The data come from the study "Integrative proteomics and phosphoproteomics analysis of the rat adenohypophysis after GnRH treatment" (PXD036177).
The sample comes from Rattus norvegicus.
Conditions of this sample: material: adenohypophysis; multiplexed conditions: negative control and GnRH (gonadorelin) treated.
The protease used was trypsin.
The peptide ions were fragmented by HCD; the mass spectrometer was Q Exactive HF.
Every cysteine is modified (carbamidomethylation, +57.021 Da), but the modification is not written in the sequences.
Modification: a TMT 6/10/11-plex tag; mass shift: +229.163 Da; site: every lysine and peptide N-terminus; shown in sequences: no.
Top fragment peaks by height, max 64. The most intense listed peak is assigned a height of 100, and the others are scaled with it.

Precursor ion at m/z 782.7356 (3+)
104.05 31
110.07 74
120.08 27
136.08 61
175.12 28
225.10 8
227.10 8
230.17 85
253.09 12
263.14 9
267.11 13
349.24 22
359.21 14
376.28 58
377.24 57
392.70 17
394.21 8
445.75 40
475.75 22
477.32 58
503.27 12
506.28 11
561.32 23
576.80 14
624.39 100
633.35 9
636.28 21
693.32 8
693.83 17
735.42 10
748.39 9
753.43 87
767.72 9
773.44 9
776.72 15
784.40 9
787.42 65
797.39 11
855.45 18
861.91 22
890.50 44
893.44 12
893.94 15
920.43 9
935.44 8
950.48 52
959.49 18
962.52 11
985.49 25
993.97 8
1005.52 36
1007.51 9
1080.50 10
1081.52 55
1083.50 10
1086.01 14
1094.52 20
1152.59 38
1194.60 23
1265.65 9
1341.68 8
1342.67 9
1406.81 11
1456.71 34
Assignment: FPSPEYMIFDHEFTK - firm
Elemental formula: C106[13C]8H162N20[15N]2O29S
Calculated monoisotopic mass: 2345.1808 Da
Precursor error: +1.8 ppm
Bond coverage: 12 of 14
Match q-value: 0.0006
Species: Rattus norvegicus
Precursor neutral mass: 2345.185 Da
Peptide ends: one end was not made by the enzyme
Order not shown by the fragments: P2-S3, P4-E5
Assignments: y1 (376.28) | y2 (477.32) | y3 (624.39) | y4 (753.43) | y5 (890.50) | y5^2 (445.75) | y6 (1005.52) | y6^2 (503.27) | y7 (1152.59) | y7^2 (576.80) | y8^2 (633.35) | y12^2 (893.44) | y14^2 (985.49) | b1 (377.24) | b3 (561.32) | b5 (787.42) | b6 (950.48) | b7 (1081.52) | b8 (1194.60) | b9 (1341.68) | b10 (1456.71) | b11^2 (797.39) | b12^2 (861.91) | b13^2 (935.44) | y4-H2O (735.42) | a1 (349.24) | precursor-H2O^3 (776.72) | int. DH-CO (225.10) | int. PE (227.10) | int. DH (253.09) | int. HE (267.11) | imm(M) (104.05) | imm(H) (110.07) | imm(F) (120.08) | imm(Y) (136.08) | cleaved tag (230.17) | y12^2 13C (893.94)